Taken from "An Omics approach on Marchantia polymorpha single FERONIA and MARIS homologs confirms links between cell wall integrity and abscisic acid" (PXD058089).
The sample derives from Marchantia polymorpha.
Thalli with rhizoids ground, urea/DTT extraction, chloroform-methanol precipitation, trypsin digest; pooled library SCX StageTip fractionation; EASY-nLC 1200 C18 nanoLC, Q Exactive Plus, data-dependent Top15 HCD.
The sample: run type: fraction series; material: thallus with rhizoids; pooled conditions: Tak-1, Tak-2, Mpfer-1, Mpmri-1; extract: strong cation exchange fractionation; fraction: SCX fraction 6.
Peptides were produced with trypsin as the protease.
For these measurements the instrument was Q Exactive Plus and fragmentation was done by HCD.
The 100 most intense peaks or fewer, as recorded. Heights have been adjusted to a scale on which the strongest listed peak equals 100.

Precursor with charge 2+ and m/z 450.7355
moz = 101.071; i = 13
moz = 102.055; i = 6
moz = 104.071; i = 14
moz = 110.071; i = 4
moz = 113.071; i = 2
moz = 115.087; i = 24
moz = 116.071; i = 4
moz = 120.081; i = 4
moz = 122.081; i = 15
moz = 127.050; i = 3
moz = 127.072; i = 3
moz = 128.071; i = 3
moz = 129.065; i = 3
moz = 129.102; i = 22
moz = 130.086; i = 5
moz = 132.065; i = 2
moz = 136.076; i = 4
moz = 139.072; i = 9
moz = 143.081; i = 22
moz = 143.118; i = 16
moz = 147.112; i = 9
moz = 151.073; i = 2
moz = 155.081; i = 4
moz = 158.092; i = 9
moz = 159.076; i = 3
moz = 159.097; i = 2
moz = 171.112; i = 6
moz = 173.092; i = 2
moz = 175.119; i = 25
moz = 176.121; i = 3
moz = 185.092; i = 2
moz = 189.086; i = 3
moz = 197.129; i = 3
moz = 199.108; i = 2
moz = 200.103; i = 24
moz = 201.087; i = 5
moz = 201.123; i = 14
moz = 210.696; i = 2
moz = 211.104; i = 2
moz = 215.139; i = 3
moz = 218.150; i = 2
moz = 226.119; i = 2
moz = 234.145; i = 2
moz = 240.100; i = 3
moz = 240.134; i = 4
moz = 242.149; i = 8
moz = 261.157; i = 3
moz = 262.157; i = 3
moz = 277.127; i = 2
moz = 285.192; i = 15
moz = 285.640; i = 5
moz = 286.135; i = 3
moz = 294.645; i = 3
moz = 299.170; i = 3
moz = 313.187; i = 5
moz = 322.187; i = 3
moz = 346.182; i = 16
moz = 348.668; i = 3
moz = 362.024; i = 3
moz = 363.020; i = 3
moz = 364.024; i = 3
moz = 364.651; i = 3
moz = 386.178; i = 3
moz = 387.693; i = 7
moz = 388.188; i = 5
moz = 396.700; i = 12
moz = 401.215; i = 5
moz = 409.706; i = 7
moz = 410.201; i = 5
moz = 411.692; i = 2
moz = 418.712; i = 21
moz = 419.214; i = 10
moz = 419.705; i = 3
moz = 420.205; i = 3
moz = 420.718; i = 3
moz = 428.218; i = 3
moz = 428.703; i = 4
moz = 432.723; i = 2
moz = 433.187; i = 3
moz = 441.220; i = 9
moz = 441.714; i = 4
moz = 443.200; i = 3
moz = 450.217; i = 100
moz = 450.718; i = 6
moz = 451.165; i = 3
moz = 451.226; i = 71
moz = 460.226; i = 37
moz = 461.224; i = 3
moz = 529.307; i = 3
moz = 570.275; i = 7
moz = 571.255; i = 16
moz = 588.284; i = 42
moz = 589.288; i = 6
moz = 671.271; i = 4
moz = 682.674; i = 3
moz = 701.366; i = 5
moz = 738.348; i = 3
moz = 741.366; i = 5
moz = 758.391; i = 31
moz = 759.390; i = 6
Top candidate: AAGLQNGGGR - very strong
Elemental formula: C35H61N15O13
Calculated mass: 899.4573 Da
Mass error: -1.0 ppm
Explained intensity: 40%
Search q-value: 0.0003
Neutral mass: 899.456 Da
Order not fixed by the main ion series: none
Marked peaks: y6 588.284, y5 460.226, y8 758.391, y1 175.119, a2 115.087, b3 200.103, b2 143.081, internal GL-CO 143.118, y6-NH3 571.255, y4 346.182, a4 285.192, Imm-Q 101.071, y1-NH3 158.092, internal LQ 242.149, y8+i 759.390, y6+i 589.288, internal GL 171.112, b4 313.187, y8-NH3 741.366, y7 701.366, internal GLQ 299.170, y5-NH3 443.200, y6²⁺ 294.645, y1+i 176.121, internal AG 129.065, y6-NH3²⁺ 286.135, y1-NH3+i 159.097